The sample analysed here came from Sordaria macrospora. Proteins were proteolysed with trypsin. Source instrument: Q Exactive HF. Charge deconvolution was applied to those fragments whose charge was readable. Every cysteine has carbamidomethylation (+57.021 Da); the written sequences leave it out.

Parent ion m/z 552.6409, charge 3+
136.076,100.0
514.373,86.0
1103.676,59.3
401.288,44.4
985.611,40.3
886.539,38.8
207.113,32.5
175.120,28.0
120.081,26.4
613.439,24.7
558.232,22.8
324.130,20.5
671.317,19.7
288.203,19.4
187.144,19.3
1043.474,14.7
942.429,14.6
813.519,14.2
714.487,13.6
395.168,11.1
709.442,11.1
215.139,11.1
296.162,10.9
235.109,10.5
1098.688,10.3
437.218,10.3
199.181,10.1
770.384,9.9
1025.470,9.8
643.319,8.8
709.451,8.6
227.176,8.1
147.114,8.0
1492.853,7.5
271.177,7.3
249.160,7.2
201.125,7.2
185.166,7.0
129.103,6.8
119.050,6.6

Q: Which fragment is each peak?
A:
y1 +R 175.120
y2 +L 288.203
y3 +L 401.288
y4 +L 514.373
y5 +V 613.439
y6 +T 714.487
y8 +GD 886.539
y9 +V 985.611
y10 +I 1098.688
y14 1492.853
b2 +YA 235.109
b5 +GEH 558.232
b6 +I 671.317
b7 +V 770.384
b9 +GD 942.429
b10 +T 1043.474
y2-NH3 271.177
b10-H2O 1025.470
a2 207.113
a6 643.319
internal LL-CO 199.181
internal TV 201.125
internal LL 227.176
internal GEH 324.130
internal AGEH 395.168
internal GEHI 437.218
Imm-Y 136.076

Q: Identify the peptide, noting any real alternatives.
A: YAGEHIVGDTVLLLR
Match confidence: high

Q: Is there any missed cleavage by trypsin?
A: No missed cleavages.

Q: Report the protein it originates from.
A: RING-type E3 ubiquitin transferase (SMACR_03645, A0A8S8ZZW9), residues 171 to 185.